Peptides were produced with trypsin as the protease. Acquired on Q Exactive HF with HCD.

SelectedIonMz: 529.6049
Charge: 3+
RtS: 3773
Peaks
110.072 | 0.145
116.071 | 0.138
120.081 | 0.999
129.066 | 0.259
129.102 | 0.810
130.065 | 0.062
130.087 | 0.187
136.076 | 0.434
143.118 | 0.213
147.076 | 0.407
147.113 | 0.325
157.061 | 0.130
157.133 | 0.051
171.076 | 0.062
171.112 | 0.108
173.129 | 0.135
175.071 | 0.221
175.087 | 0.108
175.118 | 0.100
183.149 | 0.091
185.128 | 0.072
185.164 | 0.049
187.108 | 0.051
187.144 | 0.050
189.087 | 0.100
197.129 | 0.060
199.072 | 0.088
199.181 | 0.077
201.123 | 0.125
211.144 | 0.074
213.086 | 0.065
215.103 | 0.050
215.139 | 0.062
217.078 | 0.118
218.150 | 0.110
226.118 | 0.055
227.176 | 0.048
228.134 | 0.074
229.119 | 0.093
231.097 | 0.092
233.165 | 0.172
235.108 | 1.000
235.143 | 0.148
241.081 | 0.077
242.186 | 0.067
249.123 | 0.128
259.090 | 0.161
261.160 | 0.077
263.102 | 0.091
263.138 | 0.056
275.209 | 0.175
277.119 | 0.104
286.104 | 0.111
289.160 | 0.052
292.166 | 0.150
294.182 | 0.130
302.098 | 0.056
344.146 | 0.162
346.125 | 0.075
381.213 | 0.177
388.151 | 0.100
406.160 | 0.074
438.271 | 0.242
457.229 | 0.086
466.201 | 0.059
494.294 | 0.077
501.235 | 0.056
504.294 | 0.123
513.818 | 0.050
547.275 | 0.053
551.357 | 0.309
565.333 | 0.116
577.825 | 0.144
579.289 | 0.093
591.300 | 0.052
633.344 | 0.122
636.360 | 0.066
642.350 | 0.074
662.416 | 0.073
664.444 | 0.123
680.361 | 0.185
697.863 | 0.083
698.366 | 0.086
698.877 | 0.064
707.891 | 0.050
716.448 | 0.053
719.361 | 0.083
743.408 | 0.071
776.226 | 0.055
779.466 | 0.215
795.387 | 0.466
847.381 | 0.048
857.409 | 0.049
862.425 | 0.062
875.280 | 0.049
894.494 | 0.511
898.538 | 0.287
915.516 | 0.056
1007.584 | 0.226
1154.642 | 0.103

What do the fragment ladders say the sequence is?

The precursor m/z of 529.6049 at charge 3+ translates to a neutral mass of 1585.793 Da.

y ladder, starting at 19.018 for water plus a proton, read from the C-terminus:
y1 147.113: +128.095 = K
y2 275.209: +128.096 = K
y3 438.271: +163.062 = Y
y4 551.357: +113.086 = L/I
y5 664.444: +113.087 = L/I
y6 779.466: +115.022 = D
y7 894.494: +115.028 = D
y8 1007.584: +113.090 = L/I
y9 1154.642: +147.058 = F
Step from the final y ion to the whole peptide (MH+): 432.16 = residues left unassigned

Putting the steps together: [432.16 Da]FLDDLLYKK. This is not a full sequence. Read L as L or I.

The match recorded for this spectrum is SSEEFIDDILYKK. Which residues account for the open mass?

432.16 Da is SSEE, whose residues add up to 432.149.
Calculated mass 1585.788 Da; observed 1585.793 Da.

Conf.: firm, 99%
Assigned peaks: 120.081 = immonium F | 129.102 = y1-H2O | 130.087 = y1-NH3 | 136.076 = immonium Y | 147.076 = a2 | 147.113 = y1 | 157.061 = b2-H2O | 175.071 = b2 | 275.209 = y2 | 286.104 = b3-H2O | 344.146 = IDD internal | 346.125 = SEE internal | 388.151 = EEF-H2O internal | 406.160 = EEF internal | 438.271 = y3 | 457.229 = IDDI internal | 504.294 = y8 2+ | 551.357 = y4 | 577.825 = y9 2+ | 633.344 = y10-H2O 2+ | 642.350 = y10 2+ | 664.444 = y5 | 697.863 = y11-H2O 2+ | 698.366 = y11-NH3 2+ | 779.466 = y6 | 894.494 = y7 | 1007.584 = y8 | 1154.642 = y9